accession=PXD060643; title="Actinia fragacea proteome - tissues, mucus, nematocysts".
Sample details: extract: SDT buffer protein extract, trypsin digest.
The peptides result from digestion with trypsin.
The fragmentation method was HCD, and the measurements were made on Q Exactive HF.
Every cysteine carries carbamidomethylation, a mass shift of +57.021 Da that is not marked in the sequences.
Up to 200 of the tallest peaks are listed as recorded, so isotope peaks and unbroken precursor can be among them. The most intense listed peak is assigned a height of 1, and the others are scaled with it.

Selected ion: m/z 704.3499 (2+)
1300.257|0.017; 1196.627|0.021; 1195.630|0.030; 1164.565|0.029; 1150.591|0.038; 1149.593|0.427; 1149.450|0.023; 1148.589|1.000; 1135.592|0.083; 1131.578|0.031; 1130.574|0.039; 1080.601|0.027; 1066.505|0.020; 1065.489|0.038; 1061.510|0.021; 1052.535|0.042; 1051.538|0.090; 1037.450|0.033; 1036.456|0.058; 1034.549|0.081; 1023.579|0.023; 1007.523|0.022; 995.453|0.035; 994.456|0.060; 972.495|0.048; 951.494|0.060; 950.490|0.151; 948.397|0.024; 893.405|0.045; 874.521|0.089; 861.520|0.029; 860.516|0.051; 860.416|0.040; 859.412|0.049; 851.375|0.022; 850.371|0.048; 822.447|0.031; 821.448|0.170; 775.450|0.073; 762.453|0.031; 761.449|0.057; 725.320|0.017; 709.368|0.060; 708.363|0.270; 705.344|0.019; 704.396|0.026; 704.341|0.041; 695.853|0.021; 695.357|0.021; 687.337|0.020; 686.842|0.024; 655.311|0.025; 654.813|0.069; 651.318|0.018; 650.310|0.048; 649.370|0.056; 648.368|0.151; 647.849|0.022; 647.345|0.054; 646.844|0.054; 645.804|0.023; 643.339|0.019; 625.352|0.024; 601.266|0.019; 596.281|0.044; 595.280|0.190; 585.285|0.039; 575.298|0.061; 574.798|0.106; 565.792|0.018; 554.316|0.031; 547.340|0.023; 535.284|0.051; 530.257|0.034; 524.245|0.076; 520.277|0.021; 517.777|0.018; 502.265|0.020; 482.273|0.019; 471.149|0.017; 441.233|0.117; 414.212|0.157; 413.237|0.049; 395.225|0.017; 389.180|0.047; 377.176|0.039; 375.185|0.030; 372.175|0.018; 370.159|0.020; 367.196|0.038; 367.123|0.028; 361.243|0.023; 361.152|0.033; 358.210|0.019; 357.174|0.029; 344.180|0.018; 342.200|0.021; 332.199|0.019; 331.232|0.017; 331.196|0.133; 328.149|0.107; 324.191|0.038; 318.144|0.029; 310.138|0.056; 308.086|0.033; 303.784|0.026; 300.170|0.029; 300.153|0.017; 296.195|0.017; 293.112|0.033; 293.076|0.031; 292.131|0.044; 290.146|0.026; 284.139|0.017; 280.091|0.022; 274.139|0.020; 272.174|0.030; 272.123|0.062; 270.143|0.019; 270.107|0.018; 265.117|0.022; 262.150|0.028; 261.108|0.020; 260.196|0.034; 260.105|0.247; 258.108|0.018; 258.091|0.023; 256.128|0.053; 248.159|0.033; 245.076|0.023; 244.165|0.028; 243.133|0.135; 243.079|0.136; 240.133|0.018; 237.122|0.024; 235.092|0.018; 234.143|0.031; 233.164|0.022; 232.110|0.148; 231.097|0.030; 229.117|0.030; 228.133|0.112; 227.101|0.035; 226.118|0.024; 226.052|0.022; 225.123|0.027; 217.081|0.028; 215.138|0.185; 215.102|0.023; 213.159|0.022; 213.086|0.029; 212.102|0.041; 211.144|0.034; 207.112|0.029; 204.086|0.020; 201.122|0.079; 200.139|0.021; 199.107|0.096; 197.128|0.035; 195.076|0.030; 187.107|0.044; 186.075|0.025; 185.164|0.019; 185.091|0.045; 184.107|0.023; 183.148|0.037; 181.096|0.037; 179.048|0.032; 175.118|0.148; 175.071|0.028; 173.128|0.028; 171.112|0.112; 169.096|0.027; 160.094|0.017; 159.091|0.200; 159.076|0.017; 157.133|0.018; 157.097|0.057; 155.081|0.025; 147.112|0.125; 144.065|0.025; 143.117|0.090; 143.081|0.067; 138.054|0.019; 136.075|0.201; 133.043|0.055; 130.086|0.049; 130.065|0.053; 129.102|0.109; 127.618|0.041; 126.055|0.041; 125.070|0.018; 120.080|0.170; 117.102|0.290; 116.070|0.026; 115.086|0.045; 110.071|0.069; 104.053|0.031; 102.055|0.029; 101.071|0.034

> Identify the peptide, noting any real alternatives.
#1 VCPTEIIAFSDR, 99%

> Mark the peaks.
imm(E) at 102.055, imm(F) at 120.080, imm(C(cam)) at 133.043, y1 at 175.118, a2 at 232.110, b2 at 260.105, b2 M+1 at 261.108, y2 at 290.146, internal-PTE-H2O at 310.138, internal-PTE at 328.149, internal-TEI at 344.180, y3 at 377.176, internal-PTEI at 441.233, y4 at 524.245, internal-PTEII at 554.316, y10-H2O²⁺ at 565.792, y10²⁺ at 574.798, y10²⁺ M+1 at 575.298, y5 at 595.280, y5 M+1 at 596.281, internal-PTEIIA at 625.352, y11-H2O²⁺ at 645.804, y11²⁺ at 654.813, y11²⁺ M+1 at 655.311, y6 at 708.363, y6 M+1 at 709.368, y7 at 821.448, y7 M+1 at 822.447, y8 at 950.490, y8 M+1 at 951.494, y9 at 1051.538, y9 M+1 at 1052.535, y10-H2O at 1130.574, y10-H2O M+1 at 1131.578, y10 at 1148.589, y10 M+1 at 1149.593, y10 M+2 at 1150.591

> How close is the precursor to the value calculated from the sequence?
Expected m/z 704.3505; deviation -0.8 ppm.

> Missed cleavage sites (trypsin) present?
No, none.